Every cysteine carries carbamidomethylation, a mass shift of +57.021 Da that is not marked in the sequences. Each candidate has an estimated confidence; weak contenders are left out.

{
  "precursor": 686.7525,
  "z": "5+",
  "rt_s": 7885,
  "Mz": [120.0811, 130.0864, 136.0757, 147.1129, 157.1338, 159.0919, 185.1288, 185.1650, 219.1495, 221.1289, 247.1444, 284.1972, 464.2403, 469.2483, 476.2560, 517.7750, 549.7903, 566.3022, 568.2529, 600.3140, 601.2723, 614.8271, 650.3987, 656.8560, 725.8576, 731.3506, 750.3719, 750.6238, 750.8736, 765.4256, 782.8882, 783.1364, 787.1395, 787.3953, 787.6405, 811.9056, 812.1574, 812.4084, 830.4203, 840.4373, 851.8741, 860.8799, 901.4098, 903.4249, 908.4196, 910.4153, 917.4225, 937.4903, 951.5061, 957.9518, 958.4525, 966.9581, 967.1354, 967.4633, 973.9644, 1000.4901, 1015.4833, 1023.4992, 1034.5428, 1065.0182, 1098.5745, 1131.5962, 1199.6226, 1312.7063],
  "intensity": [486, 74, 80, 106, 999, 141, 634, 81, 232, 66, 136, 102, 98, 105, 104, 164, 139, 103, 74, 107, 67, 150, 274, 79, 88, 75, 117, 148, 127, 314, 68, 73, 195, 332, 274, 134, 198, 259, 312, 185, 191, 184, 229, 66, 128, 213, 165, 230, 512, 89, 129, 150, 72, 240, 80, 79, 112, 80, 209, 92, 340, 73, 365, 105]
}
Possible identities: {"ALVFVDNHDNQRGHGAGGASILTFWDARLYK via the M+1 peak": "80%"}
Neutral mass: 3428.726 Da (M+1 peak)
Fragment assignments: 147.11 [y1], 650.40 [y5], 765.43 [y6], 951.51 [y7], 476.26 [y7(2+)], 1098.57 [y8], 549.79 [y8(2+)], 1199.62 [y9], 600.31 [y9(2+)], 1312.71 [y10], 656.86 [y10(2+)], 967.14 [y26(3+)], 185.13 [b2], 284.20 [b3], 130.09 [y1-NH3], 157.13 [a2], 219.15 [internal VF-CO], 247.14 [internal VF], 120.08 [F immonium], 136.08 [Y immonium], 159.09 [W immonium], 967.46 [y26(3+) isotope]

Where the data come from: The biological material was derived from Homo sapiens. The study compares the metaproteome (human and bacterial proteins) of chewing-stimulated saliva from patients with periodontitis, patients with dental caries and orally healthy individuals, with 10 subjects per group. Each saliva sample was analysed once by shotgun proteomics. Recorded for this sample: material: stimulated saliva; extract: LysC and trypsin digest; method: nano-LC C18 reversed phase, Q Exactive HF, top12 DDA HCD. Digest: trypsin. Frag. method: HCD.